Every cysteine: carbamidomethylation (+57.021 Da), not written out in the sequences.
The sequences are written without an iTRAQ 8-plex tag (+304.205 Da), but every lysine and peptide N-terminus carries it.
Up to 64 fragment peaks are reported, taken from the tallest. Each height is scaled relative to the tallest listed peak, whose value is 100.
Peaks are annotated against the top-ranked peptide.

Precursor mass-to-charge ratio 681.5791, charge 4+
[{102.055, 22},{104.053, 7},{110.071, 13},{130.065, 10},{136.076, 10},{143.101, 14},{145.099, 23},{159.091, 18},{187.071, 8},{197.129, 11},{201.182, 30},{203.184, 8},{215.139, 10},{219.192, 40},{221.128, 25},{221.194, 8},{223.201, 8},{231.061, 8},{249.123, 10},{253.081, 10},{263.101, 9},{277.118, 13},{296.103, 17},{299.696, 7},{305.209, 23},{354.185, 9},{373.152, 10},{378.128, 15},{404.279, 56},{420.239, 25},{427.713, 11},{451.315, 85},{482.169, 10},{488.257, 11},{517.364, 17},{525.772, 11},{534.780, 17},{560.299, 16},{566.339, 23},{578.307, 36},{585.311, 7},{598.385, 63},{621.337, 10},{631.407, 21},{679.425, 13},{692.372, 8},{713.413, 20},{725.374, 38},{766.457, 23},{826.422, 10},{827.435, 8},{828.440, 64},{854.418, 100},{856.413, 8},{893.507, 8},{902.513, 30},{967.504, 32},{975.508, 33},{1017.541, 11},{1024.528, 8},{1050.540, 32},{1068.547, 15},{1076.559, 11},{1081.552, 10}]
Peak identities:
- imm(E), 102.055
- imm(M), 104.053
- imm(H), 110.071
- b1, 404.279
- b2, 517.364
- y5, 621.337
- b3, 631.407
- y6, 692.372
- b5, 893.507
- y8, 902.513
- y9, 1017.541
- b6, 1024.528
Top candidate: VINFDMDDDEAHDPLATTFPR
Posterior probability: 0.90
Chemical formula: C112[13C]7H179N30[15N]O40S; Monoisotopic mass: 2722.2852 Da; Precursor error: +0.8 ppm; Explained intensity: 16%; Bonds covered: 9 of 20; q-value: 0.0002; Protein match: Innexin (inx, A0A423U120); Protein's organism: Penaeus vannamei; Observed mass: 2722.287 Da; Order not shown by the fragments: F4-D5, D7-H12, P14-L15, T17-R21
Further peaks fit a co-eluting peptide: DGTFELTFNDFK [z=3] - y1 451.315, b3 578.307, y2 598.385, y3 713.413, b4 725.374, b5 854.418, b6 967.504, b7 1068.547

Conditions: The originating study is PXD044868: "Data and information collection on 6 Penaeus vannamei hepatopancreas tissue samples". The origin of the sample is Penaeus vannamei. Experimental condition: material: hepatopancreas; treatment: white spot syndrome virus infection; time: 12 h post infection. Enzyme used for proteolysis: trypsin. The peptides were measured on Q Exactive HF.